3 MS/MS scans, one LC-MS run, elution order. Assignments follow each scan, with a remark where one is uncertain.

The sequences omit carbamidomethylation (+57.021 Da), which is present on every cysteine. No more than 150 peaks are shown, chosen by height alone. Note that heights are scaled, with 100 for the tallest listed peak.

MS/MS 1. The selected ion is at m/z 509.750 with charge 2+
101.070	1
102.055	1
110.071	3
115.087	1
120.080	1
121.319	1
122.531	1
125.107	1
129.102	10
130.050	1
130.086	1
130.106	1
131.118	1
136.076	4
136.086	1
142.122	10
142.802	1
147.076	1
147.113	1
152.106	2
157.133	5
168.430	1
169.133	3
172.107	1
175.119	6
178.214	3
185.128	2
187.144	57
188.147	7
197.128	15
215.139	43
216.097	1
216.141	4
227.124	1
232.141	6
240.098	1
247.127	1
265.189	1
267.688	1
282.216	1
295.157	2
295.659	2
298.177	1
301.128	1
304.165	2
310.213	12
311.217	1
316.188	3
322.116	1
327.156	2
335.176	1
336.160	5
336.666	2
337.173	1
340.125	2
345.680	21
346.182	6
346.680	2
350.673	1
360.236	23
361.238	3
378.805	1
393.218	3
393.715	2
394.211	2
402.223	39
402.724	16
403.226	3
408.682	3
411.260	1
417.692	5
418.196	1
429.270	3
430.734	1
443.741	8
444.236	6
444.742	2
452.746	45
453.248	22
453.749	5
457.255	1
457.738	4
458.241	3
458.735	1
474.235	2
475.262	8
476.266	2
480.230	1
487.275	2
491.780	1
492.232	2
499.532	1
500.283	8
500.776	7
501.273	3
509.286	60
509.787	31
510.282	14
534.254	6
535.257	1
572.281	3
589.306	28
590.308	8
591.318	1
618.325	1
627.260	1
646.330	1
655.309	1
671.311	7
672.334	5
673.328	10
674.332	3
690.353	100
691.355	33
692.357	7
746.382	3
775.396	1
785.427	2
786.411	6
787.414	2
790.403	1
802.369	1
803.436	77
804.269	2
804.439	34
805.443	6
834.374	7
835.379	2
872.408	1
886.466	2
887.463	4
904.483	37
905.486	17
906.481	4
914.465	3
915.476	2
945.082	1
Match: not identified

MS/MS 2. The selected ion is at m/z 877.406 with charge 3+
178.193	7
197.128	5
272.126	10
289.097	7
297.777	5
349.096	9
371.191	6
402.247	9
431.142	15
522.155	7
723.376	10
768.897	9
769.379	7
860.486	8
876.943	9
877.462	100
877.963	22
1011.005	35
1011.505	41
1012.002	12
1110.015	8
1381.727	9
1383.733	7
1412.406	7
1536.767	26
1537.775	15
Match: unassigned

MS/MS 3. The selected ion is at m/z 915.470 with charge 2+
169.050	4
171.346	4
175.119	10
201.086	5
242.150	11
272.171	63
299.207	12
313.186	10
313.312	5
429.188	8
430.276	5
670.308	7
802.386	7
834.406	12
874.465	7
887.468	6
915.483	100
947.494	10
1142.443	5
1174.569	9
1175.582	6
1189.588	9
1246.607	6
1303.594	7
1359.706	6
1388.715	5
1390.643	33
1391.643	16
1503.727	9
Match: LQAEAQELLGYQVDPR, strong, 90%
Formula: C80H128N22O27 | Intensity explained: 32% | Bond coverage: 7 of 15
Peaks accounted for: 175.119 y1, 272.171 y2, 834.406 y7, 947.494 y8, 1388.715 y12, 242.150 b2, 313.186 b3, 201.086 AE internal

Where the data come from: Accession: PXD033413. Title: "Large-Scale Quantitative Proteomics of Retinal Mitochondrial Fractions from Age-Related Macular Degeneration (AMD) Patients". Sample species: Homo sapiens. The sample: material: retinal pigment epithelium, organelle-enriched fraction; clinical group: no AMD (Minnesota Grading System stage 1). Proteins were proteolysed with trypsin. Data acquired on Orbitrap Fusion Lumos.